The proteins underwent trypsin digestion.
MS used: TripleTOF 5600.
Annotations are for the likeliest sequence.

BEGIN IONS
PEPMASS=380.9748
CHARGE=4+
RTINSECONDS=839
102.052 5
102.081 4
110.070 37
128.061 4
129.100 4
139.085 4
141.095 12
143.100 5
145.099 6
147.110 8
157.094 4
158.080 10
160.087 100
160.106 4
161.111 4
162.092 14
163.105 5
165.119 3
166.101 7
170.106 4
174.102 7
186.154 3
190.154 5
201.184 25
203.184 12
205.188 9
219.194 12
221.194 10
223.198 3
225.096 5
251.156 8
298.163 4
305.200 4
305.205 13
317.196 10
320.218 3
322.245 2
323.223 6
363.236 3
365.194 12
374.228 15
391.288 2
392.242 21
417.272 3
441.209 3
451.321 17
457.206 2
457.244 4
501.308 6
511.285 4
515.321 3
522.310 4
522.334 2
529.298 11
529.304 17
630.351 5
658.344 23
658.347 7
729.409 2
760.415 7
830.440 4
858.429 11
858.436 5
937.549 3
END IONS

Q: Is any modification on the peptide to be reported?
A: Yes, this peptide has an iTRAQ 8-plex tag on the N-terminus and an iTRAQ 8-plex tag on K8.

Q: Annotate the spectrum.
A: y1 +K[iTRAQ8plex] at 451.321, b1 +[iTRAQ8plex]-S at 392.242, b2 +H at 529.304, b3 +E at 658.347, b4^2+ +A at 365.194, b5 +E at 858.429, b2-H2O at 511.285, a2 at 501.308, a3 at 630.351, imm H at 110.070

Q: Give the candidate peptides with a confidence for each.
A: [iTRAQ8plex]-SHEAEVLK[iTRAQ8plex] (99%)